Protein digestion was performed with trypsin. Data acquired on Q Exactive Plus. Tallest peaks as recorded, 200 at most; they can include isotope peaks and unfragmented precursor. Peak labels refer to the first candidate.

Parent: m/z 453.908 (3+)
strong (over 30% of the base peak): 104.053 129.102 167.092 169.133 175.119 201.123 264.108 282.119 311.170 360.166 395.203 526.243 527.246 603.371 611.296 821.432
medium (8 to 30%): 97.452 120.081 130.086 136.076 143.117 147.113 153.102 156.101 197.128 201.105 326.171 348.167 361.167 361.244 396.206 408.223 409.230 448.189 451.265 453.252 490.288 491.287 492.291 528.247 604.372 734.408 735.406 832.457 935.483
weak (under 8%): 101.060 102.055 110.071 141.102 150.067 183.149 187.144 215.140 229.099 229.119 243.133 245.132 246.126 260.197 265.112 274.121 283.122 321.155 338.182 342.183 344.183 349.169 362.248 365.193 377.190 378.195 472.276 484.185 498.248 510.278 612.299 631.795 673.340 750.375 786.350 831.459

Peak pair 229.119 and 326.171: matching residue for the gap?
Gap: 97.052 | Match: proline (P) | Residue mass: 97.053

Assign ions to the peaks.
175.119 = y(1), 338.182 = y(2), 451.265 = y(3), 611.296 = y(4), 821.432 = y(6), 935.483 = y(7), 229.119 = b(2), 326.171 = b(3), 321.155 = y(2)-NH3, 201.123 = a(2), 311.170 = int PVN, 408.223 = int PVNP, 136.076 = immonium Y, 612.299 = y(4) isotope

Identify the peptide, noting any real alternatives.
1. DIPVNPLC(+57.02)IYR (0.99)

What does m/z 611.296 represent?
Assignment for m/z 611.296: y(4), i.e. the last 4 residues (CIYR), charge 1+.